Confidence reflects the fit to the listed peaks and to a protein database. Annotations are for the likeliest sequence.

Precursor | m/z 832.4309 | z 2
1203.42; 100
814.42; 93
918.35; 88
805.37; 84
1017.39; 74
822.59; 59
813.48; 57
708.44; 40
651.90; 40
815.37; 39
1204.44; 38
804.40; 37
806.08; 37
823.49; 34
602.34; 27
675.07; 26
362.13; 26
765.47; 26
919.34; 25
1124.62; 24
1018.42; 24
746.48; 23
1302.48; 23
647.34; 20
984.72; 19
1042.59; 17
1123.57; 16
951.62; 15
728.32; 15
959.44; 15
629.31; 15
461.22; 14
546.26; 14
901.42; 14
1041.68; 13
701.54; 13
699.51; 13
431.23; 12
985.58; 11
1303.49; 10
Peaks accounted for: 431.23 -> y3; 546.26 -> y4; 675.07 -> y5; 804.40 -> y6; 918.35 -> y7; 1017.39 -> y8; 1203.42 -> y9; 602.34 -> y9^2; 1302.48 -> y10; 651.90 -> y10^2; 708.44 -> y11^2; 362.13 -> b3; 461.22 -> b4; 647.34 -> b5; 746.48 -> b6; 901.42 -> y7-17; 699.51 -> y11-18^2; 629.31 -> b5-18; 728.32 -> b6-18; 919.34 -> y7 isotope; 1018.42 -> y8 isotope; 1204.44 -> y9 isotope; 1303.49 -> y10 isotope
First choice: TFLVWVNEEDHLR(+6.02)
Certainty: confident
Modified residues: a heavy SILAC label on R13
Calculated mass: 1662.8461 Da
Share of listed intensity explained: 56%
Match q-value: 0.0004
From protein: Creatine kinase B-type (CKB, P12277)

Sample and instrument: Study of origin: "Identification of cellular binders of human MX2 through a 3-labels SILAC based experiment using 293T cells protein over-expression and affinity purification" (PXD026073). Taxon: Homo sapiens. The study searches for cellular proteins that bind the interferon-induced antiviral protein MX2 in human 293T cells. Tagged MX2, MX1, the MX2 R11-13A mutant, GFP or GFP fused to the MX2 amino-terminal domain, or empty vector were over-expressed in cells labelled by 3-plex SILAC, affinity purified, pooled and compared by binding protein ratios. Recorded for this sample: strain: 293T; material: cell lysate; extract: streptavidin affinity purification. The proteins underwent trypsin digestion. Which instrument? LTQ Orbitrap Velos. Fragments were measured at unit resolution, so match them within 0.5 m/z.